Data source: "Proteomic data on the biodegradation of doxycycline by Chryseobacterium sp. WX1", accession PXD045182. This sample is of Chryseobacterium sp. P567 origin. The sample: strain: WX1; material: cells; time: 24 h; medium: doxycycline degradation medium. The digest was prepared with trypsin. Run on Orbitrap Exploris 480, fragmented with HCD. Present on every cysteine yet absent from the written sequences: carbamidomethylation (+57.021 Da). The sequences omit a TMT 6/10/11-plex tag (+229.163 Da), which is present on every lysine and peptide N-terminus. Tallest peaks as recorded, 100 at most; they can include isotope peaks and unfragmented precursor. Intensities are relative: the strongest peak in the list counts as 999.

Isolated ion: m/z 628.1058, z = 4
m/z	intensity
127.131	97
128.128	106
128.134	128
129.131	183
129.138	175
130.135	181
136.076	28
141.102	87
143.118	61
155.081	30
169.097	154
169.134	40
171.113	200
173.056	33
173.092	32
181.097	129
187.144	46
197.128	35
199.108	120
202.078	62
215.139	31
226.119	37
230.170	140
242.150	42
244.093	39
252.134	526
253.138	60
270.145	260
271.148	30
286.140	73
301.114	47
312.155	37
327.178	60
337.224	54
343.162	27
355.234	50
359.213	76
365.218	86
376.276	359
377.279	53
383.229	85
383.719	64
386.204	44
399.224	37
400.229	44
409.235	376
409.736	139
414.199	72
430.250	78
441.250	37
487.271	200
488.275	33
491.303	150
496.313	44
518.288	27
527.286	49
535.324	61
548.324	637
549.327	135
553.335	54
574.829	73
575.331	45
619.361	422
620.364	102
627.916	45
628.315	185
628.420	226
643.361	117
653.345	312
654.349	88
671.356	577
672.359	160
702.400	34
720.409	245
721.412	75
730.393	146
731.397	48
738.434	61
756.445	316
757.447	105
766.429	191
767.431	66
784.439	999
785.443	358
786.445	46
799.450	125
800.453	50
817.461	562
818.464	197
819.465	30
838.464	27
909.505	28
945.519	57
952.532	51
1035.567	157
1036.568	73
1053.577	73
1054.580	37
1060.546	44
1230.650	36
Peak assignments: y1 = 376.276; y2 = 491.303; y3 = 548.324; y4 = 619.361; y5 = 720.409; y6 = 817.461; y6²⁺ = 409.235; y8 = 945.519; y9 = 1060.546; y11 = 1230.650; b1 = 359.213; b2 = 430.250; b3 = 487.271; b5 = 671.356; b6 = 784.439; b8 = 952.532; b9 = 1053.577; y5-H2O = 702.400; y6-H2O = 799.450; y6-H2O²⁺ = 400.229; b5-H2O = 653.345; b6-H2O = 766.429; b9-H2O = 1035.567; a5 = 643.361; a6 = 756.445; int. PA-CO = 141.102; int. LG-CO = 143.118; int. GP = 155.081; int. PA = 169.097; int. LG = 171.113; int. DG = 173.056; int. AT = 173.092; int. PT-H2O = 181.097; int. TI-CO = 187.144; int. TI-H2O = 197.128; int. PT = 199.108; int. TI = 215.139; int. AGP = 226.119; int. DGA = 244.093; int. PAT-H2O = 252.134; int. PAT = 270.145; int. GLD = 286.140; int. GLDG = 343.162; int. IPAT = 383.229; int. LGLD = 399.224; int. PATIL = 496.313; int. PATILG = 553.335; whole tag = 230.170; tag reporter = 127.131; tag reporter = 128.128; tag reporter = 128.134; tag reporter = 129.131; tag reporter = 129.138; tag reporter = 130.135; int. PAT-H2O 13C = 253.138; int. PAT 13C = 271.148; y1 13C = 377.279; y6²⁺ 13C = 409.736; b3 13C = 488.275; y3 13C = 549.327; y4 13C = 620.364; b5-H2O 13C = 654.349; b5 13C = 672.359; y5 13C = 721.412; a6 13C = 757.447; b6-H2O 13C = 767.431; b6 13C = 785.443; b6 13C2 = 786.445; y6-H2O 13C = 800.453; y6 13C = 818.464; y6 13C2 = 819.465; b9-H2O 13C = 1036.568; b9 13C = 1054.580
Peptide: EAGPSIPATILGLDGAPTAGDK, probability 99%
Modifications: only the fixed ones; Elemental formula: C105[13C]8H187N25[15N]2O36; Theoretical neutral mass: 2508.3841 Da; Error: +4.0 ppm; Explained intensity: 87%; Bond coverage: 16 of 21; Observed mass: 2508.394 Da; Stretches of unproven order: P4-S5, P7-A8, G12-L13, G15-A16